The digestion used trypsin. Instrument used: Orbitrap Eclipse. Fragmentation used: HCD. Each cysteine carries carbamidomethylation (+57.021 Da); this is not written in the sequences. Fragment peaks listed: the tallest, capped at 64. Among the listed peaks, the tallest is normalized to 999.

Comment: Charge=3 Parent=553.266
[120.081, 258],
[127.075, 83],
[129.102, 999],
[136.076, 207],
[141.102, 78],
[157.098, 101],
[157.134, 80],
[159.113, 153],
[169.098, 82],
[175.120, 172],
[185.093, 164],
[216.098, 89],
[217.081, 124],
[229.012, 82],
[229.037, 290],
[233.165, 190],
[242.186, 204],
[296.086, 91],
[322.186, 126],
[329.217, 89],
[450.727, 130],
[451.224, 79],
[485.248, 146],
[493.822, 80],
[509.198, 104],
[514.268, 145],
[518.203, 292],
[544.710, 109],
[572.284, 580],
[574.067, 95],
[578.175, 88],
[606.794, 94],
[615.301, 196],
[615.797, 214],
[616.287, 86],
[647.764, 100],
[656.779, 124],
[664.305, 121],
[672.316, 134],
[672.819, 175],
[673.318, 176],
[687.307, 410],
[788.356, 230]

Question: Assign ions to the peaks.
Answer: y(1) +R 175.12 | y(2) +F 322.19 | y(3) +Y 485.25 | y(4) +S 572.28 | y(5) +D 687.31 | y(6) +T 788.36 | b(2) +LK 242.19 | b(3) +S 329.22 | y(11)-NH3^2 656.78 | Imm-F 120.08 | Imm-Y 136.08

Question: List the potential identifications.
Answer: LKSPSQDNTDSYFR
Probability: 99%
Alternative assignments: none

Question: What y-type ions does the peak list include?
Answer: y1, y2, y3, y4, y5 and y6.

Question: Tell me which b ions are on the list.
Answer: b2 and b3.

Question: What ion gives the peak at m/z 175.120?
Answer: The peak at m/z 175.120 is the ion y(1), which here means the last residue (R), charge 1+.